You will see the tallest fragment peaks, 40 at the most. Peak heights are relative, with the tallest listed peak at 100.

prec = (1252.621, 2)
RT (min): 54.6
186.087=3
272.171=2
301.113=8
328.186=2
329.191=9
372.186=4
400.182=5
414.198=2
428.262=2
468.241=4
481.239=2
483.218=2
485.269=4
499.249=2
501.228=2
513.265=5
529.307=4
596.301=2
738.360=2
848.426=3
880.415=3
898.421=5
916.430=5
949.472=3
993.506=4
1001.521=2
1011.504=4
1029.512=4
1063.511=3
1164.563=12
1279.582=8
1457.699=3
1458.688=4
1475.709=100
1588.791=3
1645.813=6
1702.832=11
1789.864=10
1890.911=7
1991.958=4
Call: GQDVLTTSGGIPVDTNTSTMTVGPR (confident, 99%)
Modified residues: none
Formula: C103H174N30O40S
Monoisotopic mass: 2503.2224 Da
Protein: Catalase (LOC116300772, A0A6P8IFP3)
Order not shown by the fragments: G1-Q2, P12-V13, S18-M20, P24-R25
Assigned peaks:
y(14) 1475.709
y(11) 1164.563
y(17) 1702.832
y(18) 1789.864
y(3) 329.191
b(3) 301.113
y(12) 1279.582
y(19) 1890.911
y(16) 1645.813
b(4) 400.182
b(10) 916.430
b(10)-18 898.421
b(5) 513.265
a(4) 372.186
y(5) 529.307
b(11) 1029.512
y(20) 1991.958
a(5) 485.269
b(11)-18 1011.504
y(14)-17 1458.688
y(10) 1063.511
y(9) 949.472
y(14)-18 1457.699
b(2) 186.087
y(15) 1588.791
y(8) 848.426
y(14)^2+ 738.360
b(6)-18 596.301
y(2) 272.171
internal DVL 328.186
a(11) 1001.521
y(4) 428.262

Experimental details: Derived from Actinia fragacea. The sample: extract: SDT buffer protein extract, trypsin digest. The proteins were cleaved with trypsin. Mass spectrometer used: Q Exactive HF.